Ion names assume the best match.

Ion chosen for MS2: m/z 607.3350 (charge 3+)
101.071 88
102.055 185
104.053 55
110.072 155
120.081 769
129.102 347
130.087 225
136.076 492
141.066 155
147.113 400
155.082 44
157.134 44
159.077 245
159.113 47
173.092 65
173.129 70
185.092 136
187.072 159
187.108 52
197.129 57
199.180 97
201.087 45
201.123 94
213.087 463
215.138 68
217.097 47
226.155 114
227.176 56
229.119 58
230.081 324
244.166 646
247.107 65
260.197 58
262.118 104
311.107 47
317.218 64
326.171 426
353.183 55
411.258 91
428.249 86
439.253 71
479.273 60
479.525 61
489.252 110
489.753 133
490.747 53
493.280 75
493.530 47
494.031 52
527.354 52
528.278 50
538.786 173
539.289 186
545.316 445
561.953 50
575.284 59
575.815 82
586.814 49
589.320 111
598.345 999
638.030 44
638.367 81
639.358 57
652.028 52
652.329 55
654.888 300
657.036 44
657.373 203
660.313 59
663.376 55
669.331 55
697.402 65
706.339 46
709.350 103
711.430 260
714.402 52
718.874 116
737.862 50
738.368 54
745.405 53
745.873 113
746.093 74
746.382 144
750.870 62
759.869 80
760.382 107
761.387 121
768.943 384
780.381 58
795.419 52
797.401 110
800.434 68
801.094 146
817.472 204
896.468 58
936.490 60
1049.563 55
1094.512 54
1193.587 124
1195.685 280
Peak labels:
  102.06 immonium E
  129.10 y1-H2O
  130.09 y1-NH3
  147.11 y1
  159.08 a2
  159.11 y3++
  187.07 b2
  260.20 y2
  317.22 y3
  326.17 int PDI
  439.25 int PDII
  527.35 y5
  545.32 y15+++
  598.35 y11++
  654.89 y12++
  669.33 int PATRNE
  711.43 y13++
  768.94 y14++
  817.47 y15++
  1195.69 y11
Top hit: GEPDIIPATRNEPIGLK [very high]
PTMs: none; Precursor mass error: -0.4 ppm; Intensity explained: 38%; Protein match: Katanin p80 WD40 repeat-containing subunit B1 (Katnb1, Q8BG40); Location: 453-469; Measured neutral mass: 1818.983 Da; Order not shown by the fragments: G1-E2, P7-E12, P13-I14

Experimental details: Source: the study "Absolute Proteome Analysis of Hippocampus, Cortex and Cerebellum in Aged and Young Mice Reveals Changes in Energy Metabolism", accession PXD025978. The sample comes from Mus musculus. Sample details: strain: C57BL/10J; extract: SDS lysate, MED FASP LysC and trypsin digest. Proteins were digested with trypsin. The spectra come from Q Exactive HF, and fragmentation was by HCD.